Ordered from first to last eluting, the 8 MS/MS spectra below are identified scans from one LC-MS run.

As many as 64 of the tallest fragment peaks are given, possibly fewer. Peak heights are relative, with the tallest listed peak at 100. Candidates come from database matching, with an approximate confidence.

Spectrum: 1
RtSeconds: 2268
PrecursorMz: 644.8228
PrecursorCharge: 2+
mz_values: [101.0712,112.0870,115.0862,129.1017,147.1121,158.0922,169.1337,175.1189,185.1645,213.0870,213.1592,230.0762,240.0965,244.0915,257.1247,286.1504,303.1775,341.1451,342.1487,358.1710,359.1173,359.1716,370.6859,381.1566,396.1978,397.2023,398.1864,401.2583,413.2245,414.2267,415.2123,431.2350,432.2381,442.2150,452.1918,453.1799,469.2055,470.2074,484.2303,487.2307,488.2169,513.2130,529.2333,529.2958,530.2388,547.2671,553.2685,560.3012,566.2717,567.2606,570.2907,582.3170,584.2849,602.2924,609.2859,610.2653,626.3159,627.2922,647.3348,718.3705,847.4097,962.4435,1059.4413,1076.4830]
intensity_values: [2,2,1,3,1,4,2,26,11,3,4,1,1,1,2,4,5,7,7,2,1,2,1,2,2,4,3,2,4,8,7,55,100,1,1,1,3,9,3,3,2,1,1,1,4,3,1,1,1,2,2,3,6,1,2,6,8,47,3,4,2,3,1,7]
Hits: {"LVNDEASEGQVK": "90%"}
Theoretical neutral mass: 1287.6307 Da
Share of listed intensity explained: 10%
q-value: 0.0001
Protein: Trehalose synthase complex regulatory subunit TSL1 (TSL1, P38427)
Protein positions: 1052-1063
Peak annotations: 101.0712 imm Q; 129.1017 y1-H2O; 147.1121 y1; 185.1645 a2; 213.1592 b2; 560.3012 y5; 647.3348 y6; 718.3705 y7; 847.4097 y8; 962.4435 y9; 1076.4830 y10

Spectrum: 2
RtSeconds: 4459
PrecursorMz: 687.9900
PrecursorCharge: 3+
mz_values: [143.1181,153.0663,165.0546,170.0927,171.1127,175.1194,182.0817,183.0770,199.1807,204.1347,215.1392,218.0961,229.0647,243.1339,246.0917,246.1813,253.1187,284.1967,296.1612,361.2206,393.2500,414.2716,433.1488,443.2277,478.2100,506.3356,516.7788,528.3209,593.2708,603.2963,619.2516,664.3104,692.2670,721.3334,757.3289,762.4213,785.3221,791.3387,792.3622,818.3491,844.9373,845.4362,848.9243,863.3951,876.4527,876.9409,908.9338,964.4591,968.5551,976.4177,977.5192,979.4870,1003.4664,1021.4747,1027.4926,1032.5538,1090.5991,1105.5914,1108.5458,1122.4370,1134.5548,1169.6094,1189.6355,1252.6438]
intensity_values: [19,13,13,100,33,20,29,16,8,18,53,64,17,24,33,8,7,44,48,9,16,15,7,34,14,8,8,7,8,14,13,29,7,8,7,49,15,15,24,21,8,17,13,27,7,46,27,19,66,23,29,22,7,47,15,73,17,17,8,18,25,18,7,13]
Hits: {"NMGGDSAIM[+15.9949]HPSQM[+15.9949]VISVR": "90%"}
Theoretical neutral mass: 2060.9442 Da
Share of listed intensity explained: 27%
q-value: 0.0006
Protein: Clathrin heavy chain (CHC1, P22137)
Protein positions: 64-82
Peak annotations: 175.1194 y1; 218.0961 a2; 229.0647 b2-NH3; 246.0917 b2; 361.2206 y3; 516.7788 y9 2+; 876.9409 y17-CH4SO 2+; 908.9338 y17 2+; 968.5551 y9-CH4SO; 1032.5538 y9; 1169.6094 y10; 1252.6438 y11-CH4SO

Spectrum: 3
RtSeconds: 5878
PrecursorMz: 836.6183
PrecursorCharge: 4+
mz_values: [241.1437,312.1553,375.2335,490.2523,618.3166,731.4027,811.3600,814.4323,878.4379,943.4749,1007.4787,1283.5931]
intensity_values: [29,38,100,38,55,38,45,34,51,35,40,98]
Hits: {"LSESEQHYFNSYDHYGIHEEM[+15.9949]LQDTVR": "90%"}
Theoretical neutral mass: 3342.4524 Da
Share of listed intensity explained: 67%
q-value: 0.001
Protein: Protein arginine N-methyltransferase 1 (HMT1, P38074)
Protein positions: 16-42
Peak annotations: 312.1553 b3-H2O; 375.2335 y3; 618.3166 y5; 731.4027 y6; 811.3600 b7; 878.4379 y7; 943.4749 y8-CH4SO; 1007.4787 y8

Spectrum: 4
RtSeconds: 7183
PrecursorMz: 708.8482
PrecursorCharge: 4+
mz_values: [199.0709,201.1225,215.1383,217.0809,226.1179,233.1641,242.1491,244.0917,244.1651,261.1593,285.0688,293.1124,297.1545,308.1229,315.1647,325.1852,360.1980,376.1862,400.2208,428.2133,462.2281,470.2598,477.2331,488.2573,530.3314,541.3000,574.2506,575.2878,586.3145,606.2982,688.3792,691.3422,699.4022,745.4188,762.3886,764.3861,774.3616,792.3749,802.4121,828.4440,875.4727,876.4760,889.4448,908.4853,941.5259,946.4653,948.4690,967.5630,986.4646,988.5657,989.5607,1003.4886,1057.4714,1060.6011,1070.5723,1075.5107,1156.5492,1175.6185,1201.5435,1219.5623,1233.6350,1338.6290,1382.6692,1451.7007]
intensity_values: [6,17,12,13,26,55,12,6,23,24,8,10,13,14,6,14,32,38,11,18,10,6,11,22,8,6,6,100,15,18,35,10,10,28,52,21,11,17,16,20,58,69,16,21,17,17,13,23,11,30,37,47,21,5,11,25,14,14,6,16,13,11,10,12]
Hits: {"ISGYISTDKYSHVPQVC[+45.9877]YGSALQAAK": "90%"}
Theoretical neutral mass: 2831.3622 Da
Share of listed intensity explained: 12%
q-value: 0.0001
Protein: SED5-binding protein 3 (SFB3, P38810)
Protein positions: 396-421
Peak annotations: 201.1225 b2; 400.2208 y4-NH3; 530.3314 y5; 691.3422 y13 2+; 745.4188 y8; 908.4853 y9; 948.4690 b9-NH3; 1057.4714 y10; 1156.5492 y11; 1451.7007 b13
Likely interfering peptide: FLDLSSEISEGGSNLSQGQR (3+, m/z 708.68): 261.1593 b2; 360.1980 y3; 376.1862 b3; 488.2573 y4; 575.2878 y5; 792.3749 b7; 802.4121 y7; 889.4448 y8; 946.4653 y9; 1003.4886 y10; 1219.5623 y12

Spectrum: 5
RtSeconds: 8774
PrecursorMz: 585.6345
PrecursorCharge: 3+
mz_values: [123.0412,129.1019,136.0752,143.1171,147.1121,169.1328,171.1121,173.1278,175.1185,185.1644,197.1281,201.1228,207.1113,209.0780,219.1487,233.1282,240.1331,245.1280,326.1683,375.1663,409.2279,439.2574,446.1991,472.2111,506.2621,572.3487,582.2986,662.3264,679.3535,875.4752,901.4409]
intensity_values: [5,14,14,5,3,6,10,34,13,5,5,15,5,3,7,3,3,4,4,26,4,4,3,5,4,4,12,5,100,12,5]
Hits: {"SLSFAPYNPVPPFYR": "90%"}
Theoretical neutral mass: 1753.8828 Da
Share of listed intensity explained: 74%
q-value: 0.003
Protein: Clustered mitochondria protein 1 (CLU1, Q03690)
Protein positions: 219-233
Peak annotations: 136.0752 imm Y; 169.1328 internal PV-CO; 173.1278 a2; 175.1185 y1; 197.1281 internal PV; 201.1228 b2; 245.1280 internal PF; 375.1663 internal PYN; 446.1991 internal APYN; 506.2621 b5; 582.2986 y4; 662.3264 y5-NH3; 679.3535 y5; 875.4752 y7

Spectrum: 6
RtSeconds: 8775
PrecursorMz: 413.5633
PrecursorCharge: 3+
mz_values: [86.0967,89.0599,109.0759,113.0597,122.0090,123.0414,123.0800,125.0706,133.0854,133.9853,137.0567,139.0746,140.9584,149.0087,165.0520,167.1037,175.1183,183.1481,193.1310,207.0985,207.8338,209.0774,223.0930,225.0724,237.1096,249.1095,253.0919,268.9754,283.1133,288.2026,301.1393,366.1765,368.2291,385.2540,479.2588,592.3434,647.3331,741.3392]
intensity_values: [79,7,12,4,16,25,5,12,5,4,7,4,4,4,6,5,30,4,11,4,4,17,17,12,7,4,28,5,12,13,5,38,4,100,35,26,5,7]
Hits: {"DHILLC[+45.9877]IPLR": "99%"}
Theoretical neutral mass: 1237.6675 Da
Share of listed intensity explained: 64%
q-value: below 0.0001
Protein: Mannan polymerase I complex VAN1 subunit (VAN1, P23642)
Protein positions: 191-200
Peak annotations: 86.0967 imm L/I; 175.1183 y1; 193.1310 y3 2+; 253.0919 b2; 288.2026 y2; 366.1765 b3; 368.2291 y3-NH3; 385.2540 y3; 479.2588 b4; 592.3434 b5; 647.3331 y5; 741.3392 b6

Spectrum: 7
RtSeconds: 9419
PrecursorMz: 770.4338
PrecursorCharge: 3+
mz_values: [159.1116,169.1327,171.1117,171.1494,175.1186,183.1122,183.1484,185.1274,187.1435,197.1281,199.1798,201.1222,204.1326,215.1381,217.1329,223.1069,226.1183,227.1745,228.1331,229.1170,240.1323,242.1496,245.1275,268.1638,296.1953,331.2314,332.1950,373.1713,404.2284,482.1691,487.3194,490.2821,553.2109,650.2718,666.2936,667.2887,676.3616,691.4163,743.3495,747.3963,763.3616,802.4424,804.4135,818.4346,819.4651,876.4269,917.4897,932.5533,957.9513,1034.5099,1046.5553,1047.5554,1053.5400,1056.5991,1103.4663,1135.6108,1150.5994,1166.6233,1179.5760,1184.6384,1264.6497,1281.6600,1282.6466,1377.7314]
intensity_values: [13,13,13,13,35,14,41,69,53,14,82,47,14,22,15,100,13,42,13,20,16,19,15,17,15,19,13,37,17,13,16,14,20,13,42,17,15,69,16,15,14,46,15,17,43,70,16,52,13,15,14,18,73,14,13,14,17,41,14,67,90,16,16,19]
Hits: {"VVGLHIVGDSSAEILQGFGVAIK": "90%"}
Theoretical neutral mass: 2308.2791 Da
Share of listed intensity explained: 24%
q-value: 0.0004
Protein: Glutathione reductase (GLR1, P41921)
Protein positions: 435-457
Peak annotations: 171.1494 a2; 228.1331 internal GVA; 331.2314 y3; 487.3194 y5; 691.4163 y7; 802.4424 y8-NH3; 819.4651 y8; 932.5533 y9; 1046.5553 b11-H2O; 1047.5554 y21-NH3 2+; 1135.6108 b12; 1264.6497 b13; 1377.7314 b14

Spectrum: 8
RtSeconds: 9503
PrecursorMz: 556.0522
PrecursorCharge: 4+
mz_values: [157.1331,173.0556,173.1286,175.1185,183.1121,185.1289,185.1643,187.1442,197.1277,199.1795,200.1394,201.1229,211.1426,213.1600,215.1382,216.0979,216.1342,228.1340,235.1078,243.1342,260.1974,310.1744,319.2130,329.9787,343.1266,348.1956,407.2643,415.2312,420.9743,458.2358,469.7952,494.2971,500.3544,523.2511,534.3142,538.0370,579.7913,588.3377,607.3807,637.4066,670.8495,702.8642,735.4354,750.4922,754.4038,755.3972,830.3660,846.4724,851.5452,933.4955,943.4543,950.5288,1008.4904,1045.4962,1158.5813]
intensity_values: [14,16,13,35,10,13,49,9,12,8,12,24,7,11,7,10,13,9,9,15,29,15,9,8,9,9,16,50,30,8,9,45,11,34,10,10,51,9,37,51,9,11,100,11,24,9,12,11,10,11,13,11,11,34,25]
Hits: {"SKSYEHAIELISQGALSFLK": "90%"}
Theoretical neutral mass: 2220.1790 Da
Share of listed intensity explained: 52%
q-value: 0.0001
Protein: Golgi to ER traffic protein 4 (GET4, Q12125)
Protein positions: 46-65
Peak annotations: 157.1331 internal AI-CO; 173.1286 internal IS-CO; 183.1121 internal IS-H2O; 185.1289 internal AI; 201.1229 internal IS; 215.1382 internal IE-CO; 216.0979 internal SQ; 216.1342 b2; 235.1078 internal SF; 243.1342 internal IE; 260.1974 y2; 407.2643 y3; 494.2971 y4; 523.2511 b9 2+; 579.7913 b10 2+; 607.3807 y5; 670.8495 b12-H2O 2+; 735.4354 y7; 846.4724 y8-NH3; 933.4955 y9-NH3; 950.5288 y9; 1045.4962 b9; 1158.5813 b10

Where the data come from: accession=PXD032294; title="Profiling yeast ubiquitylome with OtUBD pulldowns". organism=Saccharomyces cerevisiae. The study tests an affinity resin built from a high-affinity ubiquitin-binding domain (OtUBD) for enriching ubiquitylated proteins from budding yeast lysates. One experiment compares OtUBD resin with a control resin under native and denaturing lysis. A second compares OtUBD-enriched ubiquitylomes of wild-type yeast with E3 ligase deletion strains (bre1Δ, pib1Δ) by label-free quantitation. Recorded for this sample: material: whole cell lysate, affinity pulldown eluate; medium: YPD; time: mid-exponential phase. The digestion used trypsin. Instrument used: Q Exactive.